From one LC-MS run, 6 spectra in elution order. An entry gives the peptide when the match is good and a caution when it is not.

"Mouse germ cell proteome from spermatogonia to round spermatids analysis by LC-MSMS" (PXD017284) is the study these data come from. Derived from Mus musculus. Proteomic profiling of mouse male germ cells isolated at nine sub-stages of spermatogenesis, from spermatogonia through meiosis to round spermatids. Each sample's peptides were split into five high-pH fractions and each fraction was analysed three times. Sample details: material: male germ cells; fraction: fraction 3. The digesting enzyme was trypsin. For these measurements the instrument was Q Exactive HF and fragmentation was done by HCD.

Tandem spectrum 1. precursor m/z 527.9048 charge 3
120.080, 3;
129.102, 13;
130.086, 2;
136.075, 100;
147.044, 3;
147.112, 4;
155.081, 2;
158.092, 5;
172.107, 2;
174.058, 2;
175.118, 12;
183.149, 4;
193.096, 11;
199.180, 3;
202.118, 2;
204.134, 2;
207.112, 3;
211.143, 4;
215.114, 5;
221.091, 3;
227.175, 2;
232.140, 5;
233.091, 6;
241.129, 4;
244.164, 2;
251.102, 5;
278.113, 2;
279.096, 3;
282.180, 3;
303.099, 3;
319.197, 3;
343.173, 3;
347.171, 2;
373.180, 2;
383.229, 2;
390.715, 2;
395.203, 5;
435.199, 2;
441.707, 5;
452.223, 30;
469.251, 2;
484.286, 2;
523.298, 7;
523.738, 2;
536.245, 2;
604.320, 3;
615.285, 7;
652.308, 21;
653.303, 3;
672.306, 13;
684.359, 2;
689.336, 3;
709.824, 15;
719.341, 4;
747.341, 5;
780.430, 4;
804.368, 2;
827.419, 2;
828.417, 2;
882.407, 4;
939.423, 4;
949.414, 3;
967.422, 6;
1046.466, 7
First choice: YDSR[Methyl]PGGYGYGYGR
Assignment confidence: 0.90
Precursor error: -5.2 ppm | Intensity explained: 70% | Bond coverage: 11 of 13 | Protein match: RNA-binding protein 3 (Rbm3, O89086) | Residues: 115-128 | Order taken from the database: S3-R4
Fragment matches: 136.075 = Imm-Y; 155.081 = internal-PG; 158.092 = y1-NH3; 175.118 = y1; 193.096 = internal-GY-CO; 215.114 = y2-NH3; 221.091 = internal-GY; 232.140 = y2; 251.102 = a2; 278.113 = internal-GGY; 279.096 = b2; 373.180 = internal-DSR[Methyl]; 395.203 = y3; 435.199 = y4-NH3; 452.223 = y4; 523.738 = y10(2+); 536.245 = b4; 615.285 = y5; 652.308 = y12(2+); 672.306 = y6; 709.824 = y13(2+); 719.341 = a7; 747.341 = b7; 939.423 = a9; 949.414 = y9; 967.422 = b9; 1046.466 = y10

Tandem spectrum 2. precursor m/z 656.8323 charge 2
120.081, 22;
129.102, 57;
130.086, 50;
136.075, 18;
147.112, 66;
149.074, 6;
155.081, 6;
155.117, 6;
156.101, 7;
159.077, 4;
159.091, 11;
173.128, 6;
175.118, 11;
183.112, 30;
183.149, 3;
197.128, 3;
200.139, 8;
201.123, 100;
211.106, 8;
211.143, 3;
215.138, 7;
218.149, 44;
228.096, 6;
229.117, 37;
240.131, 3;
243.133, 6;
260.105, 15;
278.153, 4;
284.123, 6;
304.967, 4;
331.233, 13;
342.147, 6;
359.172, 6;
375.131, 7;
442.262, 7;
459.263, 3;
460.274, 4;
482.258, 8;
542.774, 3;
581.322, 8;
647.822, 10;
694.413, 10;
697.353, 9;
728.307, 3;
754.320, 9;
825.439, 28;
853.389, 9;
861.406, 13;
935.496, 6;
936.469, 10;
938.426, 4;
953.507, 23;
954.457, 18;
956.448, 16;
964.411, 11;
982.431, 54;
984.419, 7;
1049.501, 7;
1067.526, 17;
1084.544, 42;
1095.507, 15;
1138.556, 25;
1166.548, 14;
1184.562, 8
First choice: EVMQMLVELAK and a sodium ion in place of a proton (+21.982 Da), position not fixed by the fragments
Assignment confidence: 0.90
Fragment matches: 129.102 = y1-H2O; 130.086 = y1-NH3; 147.112 = y1; 200.139 = y2-H2O; 201.123 = a2; 211.106 = b2-H2O; 218.149 = y2; 229.117 = b2; 260.105 = internal-MQ; 331.233 = y3; 342.147 = b3-H2O; 359.172 = internal-VMQ; 482.258 = y4; 542.774 = y9(2+); 581.322 = y5; 647.822 = precursor-H2O(2+); 694.413 = y6; 825.439 = y7; 935.496 = y8-H2O; 936.469 = y8-NH3; 953.507 = y8; 964.411 = b8-H2O; 982.431 = b8; 1067.526 = y9-NH3; 1084.544 = y9; 1095.507 = b9; 1138.556 = a10; 1166.548 = b10

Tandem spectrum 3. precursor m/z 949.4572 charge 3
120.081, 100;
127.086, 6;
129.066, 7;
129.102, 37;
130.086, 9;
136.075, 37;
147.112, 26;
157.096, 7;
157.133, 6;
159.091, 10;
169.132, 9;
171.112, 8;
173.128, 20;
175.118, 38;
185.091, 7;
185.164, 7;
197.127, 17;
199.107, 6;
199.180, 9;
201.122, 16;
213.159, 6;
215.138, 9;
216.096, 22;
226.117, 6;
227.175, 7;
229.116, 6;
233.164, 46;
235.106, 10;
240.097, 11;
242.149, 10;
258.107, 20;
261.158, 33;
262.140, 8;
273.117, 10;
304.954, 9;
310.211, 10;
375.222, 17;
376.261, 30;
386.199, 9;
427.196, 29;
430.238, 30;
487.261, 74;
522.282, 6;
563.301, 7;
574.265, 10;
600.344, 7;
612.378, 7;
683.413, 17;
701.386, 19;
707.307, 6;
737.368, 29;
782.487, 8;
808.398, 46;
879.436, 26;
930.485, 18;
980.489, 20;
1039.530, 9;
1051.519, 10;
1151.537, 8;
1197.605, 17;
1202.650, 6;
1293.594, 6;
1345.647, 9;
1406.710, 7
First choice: LFSPVLLETHC[Carbamidomethyl]IENGLEWHEYMK with an M+1 precursor
Assignment confidence: 0.40
Fragment matches: 120.081 = Imm-F; 129.102 = y1-H2O; 130.086 = y1-NH3; 136.075 = Imm-Y; 147.112 = y1; 159.091 = Imm-W; 233.164 = a2; 261.158 = b2; 310.211 = internal-PVL; 707.307 = y5; 1151.537 = y18(2+)

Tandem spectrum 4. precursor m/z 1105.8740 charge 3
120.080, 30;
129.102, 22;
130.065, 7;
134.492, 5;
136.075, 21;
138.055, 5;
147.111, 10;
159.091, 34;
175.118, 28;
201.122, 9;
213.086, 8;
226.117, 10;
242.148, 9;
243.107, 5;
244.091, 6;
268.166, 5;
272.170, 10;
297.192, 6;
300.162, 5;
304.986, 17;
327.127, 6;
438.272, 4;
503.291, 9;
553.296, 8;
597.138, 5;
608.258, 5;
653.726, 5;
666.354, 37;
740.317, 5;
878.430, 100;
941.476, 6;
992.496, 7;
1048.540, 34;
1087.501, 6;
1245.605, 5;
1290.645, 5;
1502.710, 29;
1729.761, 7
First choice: MKEPGAVLDVASAWLQDPDNQGLPDYGSLAR with an M+2 precursor
Assignment confidence: 0.90
Intensity explained: 70% | Bond coverage: 8 of 30 | Protein match: Peroxisome assembly protein 26 (Pex26, Q8BGI5) | Residues: 127-157 | Order taken from the database: M1-D9, V10-D17, P18-D19, N20-Q21, G22-L23, P24-D25, G27-A30
Fragment matches: 136.075 = Imm-Y; 159.091 = Imm-W; 175.118 = y1; 201.122 = internal-SL; 213.086 = internal-DP; 226.117 = internal-PGA; 242.148 = internal-LQ; 243.107 = internal-NQ; 244.091 = internal-QD; 268.166 = internal-GLP; 327.127 = internal-PDN; 438.272 = internal-PGAVL; 503.291 = y5; 553.296 = internal-PGAVLD; 666.354 = y6; 878.430 = y8; 941.476 = b9; 1048.540 = y10; 1290.645 = y12; 1502.710 = y14

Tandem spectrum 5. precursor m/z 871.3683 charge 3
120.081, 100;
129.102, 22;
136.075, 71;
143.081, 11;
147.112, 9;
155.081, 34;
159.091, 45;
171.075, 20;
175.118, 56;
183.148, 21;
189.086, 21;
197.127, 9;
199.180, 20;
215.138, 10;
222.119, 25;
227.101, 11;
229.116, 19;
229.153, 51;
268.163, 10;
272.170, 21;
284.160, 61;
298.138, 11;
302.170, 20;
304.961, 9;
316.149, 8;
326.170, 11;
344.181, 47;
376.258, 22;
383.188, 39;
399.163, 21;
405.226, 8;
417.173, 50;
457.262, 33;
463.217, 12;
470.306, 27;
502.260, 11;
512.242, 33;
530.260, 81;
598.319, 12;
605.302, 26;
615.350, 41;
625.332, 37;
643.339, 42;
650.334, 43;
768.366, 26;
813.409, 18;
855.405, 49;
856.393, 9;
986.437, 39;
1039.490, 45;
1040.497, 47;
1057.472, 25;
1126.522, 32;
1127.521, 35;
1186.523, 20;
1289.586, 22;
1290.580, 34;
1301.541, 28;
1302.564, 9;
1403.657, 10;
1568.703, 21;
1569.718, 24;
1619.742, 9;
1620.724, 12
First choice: MMQEAM[Oxidation]SAFPGIDEAMSYAEVMR with an M+1 precursor
Assignment confidence: 0.55
Close rivals: MM[Oxidation]QEAMSAFPGIDEAMSYAEVMR with an M+1 precursor (confidence 0.25); M[Oxidation]MQEAMSAFPGIDEAMSYAEVMR with an M+1 precursor (confidence 0.10)
The site of the modification is ambiguous.
Protein match: ATPase GET3 (Get3, O54984) | Residues: 131-153
Fragment matches (first sequence): 120.081 = Imm-F; 136.075 = Imm-Y; 175.118 = y1; 268.163 = internal-PGI; 383.188 = internal-PGID; 405.226 = y3; 463.217 = internal-YAEV; 605.302 = y5; 768.366 = y6; 855.405 = y7; 986.437 = y8; 1057.472 = y9; 1186.523 = y10; 1301.541 = y11; 1568.703 = y14; 1569.718 = y14 M+1

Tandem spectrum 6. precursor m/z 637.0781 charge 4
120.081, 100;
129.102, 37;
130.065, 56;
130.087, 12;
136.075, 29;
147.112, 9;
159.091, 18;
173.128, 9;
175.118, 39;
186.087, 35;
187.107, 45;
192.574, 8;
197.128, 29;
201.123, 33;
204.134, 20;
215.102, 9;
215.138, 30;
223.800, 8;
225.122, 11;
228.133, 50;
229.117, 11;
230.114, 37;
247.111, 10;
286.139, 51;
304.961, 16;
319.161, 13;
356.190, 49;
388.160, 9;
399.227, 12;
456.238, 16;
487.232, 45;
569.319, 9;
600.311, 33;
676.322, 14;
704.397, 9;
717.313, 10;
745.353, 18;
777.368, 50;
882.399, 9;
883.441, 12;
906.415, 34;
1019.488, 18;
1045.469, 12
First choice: VQQMIGQIDGLITQLETTQQDGK with an M+1 precursor
Assignment confidence: 0.99
Intensity explained: 45% | Bond coverage: 11 of 22 | Protein match: Mitochondrial proton/calcium exchanger protein (Letm1, Q9Z2I0) | Residues: 611-633 | Order taken from the database: V1-Q2, G6-Q14, T18-Q20
Fragment matches: 129.102 = y1-H2O; 130.087 = y1-NH3; 147.112 = y1; 187.107 = y2-NH3; 204.134 = y2; 228.133 = b2; 286.139 = internal-IDG; 319.161 = y3; 356.190 = b3; 388.160 = internal-QQM; 487.232 = b4; 600.311 = b5; 676.322 = y6; 777.368 = y7; 906.415 = y8; 1019.488 = y9